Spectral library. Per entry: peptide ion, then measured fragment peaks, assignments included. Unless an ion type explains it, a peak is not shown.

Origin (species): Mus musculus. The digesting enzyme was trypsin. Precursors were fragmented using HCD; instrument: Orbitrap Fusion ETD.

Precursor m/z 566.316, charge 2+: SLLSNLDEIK
129.102	9	y1-H2O
147.113	11	y1
173.129	100	a2
201.124	43	b2
260.198	8	y2
314.209	4	b3
315.168	5	LSN internal
358.164	4	LDE internal
371.231	7	y3-H2O
389.241	4	y3
430.195	4	SNLD internal
504.269	11	y4
617.353	7	y5
731.397	16	y6
818.428	69	y7
931.513	54	y8
Reliability: secure, 99%

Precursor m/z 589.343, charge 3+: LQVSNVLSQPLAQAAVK
129.102	29	y1-H2O
130.086	19	y1-NH3
147.112	31	y1
242.149	26	b2
294.181	19	y6(2+)
301.151	19	VSN internal
399.248	19	y8(2+)
410.241	13	b4-H2O
542.295	13	b5
552.313	18	PLAQAA internal
587.352	27	y6
624.340	14	b6-NH3
641.362	41	b6
700.432	15	y7
797.488	100	y8
1012.578	18	y10
Reliability: secure, 99%